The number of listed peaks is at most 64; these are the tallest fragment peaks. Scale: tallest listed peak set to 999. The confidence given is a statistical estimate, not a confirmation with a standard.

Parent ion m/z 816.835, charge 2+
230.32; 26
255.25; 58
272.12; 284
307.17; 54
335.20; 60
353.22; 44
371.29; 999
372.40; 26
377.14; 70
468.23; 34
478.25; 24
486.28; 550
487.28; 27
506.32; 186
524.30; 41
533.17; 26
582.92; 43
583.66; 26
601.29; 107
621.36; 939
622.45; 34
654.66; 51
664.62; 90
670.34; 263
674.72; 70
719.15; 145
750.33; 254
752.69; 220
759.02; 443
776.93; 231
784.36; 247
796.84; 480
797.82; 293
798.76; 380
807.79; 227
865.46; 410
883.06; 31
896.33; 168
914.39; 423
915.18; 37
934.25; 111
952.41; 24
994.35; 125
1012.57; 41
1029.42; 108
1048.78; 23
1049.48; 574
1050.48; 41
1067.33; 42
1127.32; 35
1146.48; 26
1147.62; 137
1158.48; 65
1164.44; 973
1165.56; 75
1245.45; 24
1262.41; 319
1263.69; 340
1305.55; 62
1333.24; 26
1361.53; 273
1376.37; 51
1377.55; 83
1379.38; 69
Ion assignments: y2 at 272.12, y3 at 371.29, y4 at 486.28, y5 at 601.29, y9 at 1127.32, b1 at 377.14, b2 at 506.32, b3 at 621.36, b4 at 750.33, b5 at 865.46, b7 at 1147.62, b8 at 1262.41, b9 at 1361.53, y2-NH3 at 255.25, y3-H2O at 353.22, y4-H2O at 468.23, y6-H3PO4 at 670.34, y8-H3PO4 at 914.39, y8-H2O at 994.35, y9-H3PO4 at 1029.42, y10-H3PO4 at 1158.48, b7-H3PO4 at 1049.48, b8-H3PO4 at 1164.44, b8-NH3 at 1245.45, b9-H3PO4 at 1263.69, a2 at 478.25, precursor-H2O(2+) at 807.79, y3 M+1 at 372.40, y4 M+1 at 487.28, b3 M+1 at 622.45, b7-H3PO4 M+1 at 1050.48, b8-H3PO4 M+1 at 1165.56
Leading candidate: [TMT6plex]-FEDEDS[Phospho]DDVPR 0.99
Modified residues: a TMT 6/10/11-plex tag on the N-terminus and phosphorylation on S6 | Theoretical neutral mass: 1631.6555 Da | Matched intensity: 68% | Bond coverage: 9 of 10 | Source protein: RNA-binding protein 25 (RBM25, P49756) | Species: Homo sapiens | Order taken from the database: P10-R11

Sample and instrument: The sample under study is from Homo sapiens. Conditions of this sample: strain: ALL-5 primary acute lymphoblastic leukemia cells; material: cells (G1 phase, elutriated); health: acute lymphoblastic leukemia; medium: Iscove's Modified Dulbecco's Medium with supplements; extract: phosphopeptide enriched (TiO2 and Fe-NTA). Protein cleavage by trypsin. Data were collected on Orbitrap Fusion Lumos. Fragment tolerance: 0.5 m/z.